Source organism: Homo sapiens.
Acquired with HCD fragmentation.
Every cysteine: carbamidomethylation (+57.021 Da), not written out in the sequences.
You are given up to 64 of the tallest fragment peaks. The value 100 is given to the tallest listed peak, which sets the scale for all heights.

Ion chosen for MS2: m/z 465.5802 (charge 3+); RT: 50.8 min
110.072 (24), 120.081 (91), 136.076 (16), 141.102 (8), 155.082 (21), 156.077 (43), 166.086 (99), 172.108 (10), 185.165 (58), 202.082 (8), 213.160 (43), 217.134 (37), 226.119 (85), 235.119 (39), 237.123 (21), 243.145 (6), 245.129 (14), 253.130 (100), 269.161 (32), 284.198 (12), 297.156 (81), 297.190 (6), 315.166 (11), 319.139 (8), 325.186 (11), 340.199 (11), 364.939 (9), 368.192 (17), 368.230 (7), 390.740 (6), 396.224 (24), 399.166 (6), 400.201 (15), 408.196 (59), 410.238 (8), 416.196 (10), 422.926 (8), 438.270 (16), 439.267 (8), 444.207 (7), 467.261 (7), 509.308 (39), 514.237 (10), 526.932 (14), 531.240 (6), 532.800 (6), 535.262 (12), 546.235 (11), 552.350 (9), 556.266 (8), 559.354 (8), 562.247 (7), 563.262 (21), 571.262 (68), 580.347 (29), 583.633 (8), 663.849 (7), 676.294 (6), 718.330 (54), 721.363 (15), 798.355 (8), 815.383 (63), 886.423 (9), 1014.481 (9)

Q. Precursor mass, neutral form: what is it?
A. 1393.719 Da, which is the difference m/z − 1.00728 multiplied by 3.

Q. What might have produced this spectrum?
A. VLAPGAAPFGNFPH [very high, 99%]

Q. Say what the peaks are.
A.
253.130 y2
120.081 imm(F)
226.119 int APG
297.156 int APGA
571.262 y5
815.383 y7
408.196 y7²⁺
185.165 a2
718.330 y6
156.077 y1
213.160 b2
235.119 y2-H2O
509.308 b6
217.134 int PF-CO
580.347 b7
110.072 imm(H)
563.262 int PFGNF
155.082 int PG
438.270 b5
400.201 y3
245.129 int PF
284.198 b3
514.237 y4
416.196 int PFGN
552.350 a7
1014.481 y10
886.423 y8
319.139 int FGN
556.266 y11²⁺
798.355 y7-NH3

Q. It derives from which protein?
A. RNA 5'-monophosphate methyltransferase (BCDIN3D, Q7Z5W3), residues 23 to 36.